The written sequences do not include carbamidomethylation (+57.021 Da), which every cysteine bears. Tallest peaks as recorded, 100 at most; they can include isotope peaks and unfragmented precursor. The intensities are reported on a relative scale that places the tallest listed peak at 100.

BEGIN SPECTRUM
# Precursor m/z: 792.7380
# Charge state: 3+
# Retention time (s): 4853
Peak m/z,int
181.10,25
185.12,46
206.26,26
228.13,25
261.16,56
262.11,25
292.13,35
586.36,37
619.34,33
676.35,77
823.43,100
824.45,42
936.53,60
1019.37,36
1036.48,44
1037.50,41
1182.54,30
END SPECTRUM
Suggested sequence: VQGAFFNSGQYQIIFGTGTVNK
Probability correct: 90%
Modified residues: none
Elemental formula: C109H162N28O32
Calculated mass: 2375.1910 Da
Precursor error: +0.5 ppm
Cleavages seen: 7 of 21
From protein: PTS system sucrose-specific EIIBCA component (SP_1722, A0A0H2UR65)
Protein positions: 51-72
Organism: Streptococcus pneumoniae
Observed mass: 2375.192 Da
Ions assigned:
228.13	b(2)
261.16	y(2)
292.13	internal-QY
619.34	y(6)
676.35	y(7)
823.43	y(8)
936.53	y(9)
1036.48	b(10)
1182.54	b(11)-NH3

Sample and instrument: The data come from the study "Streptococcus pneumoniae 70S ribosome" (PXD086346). The biological source of the sample is Streptococcus pneumoniae TIGR4. Recorded for this sample: strain: TIGR4; material: purified 70S ribosome; genotype: wild type; extract: in-gel trypsin digest, three gel slices. The protease used was trypsin. These spectra were measured on Q Exactive HF.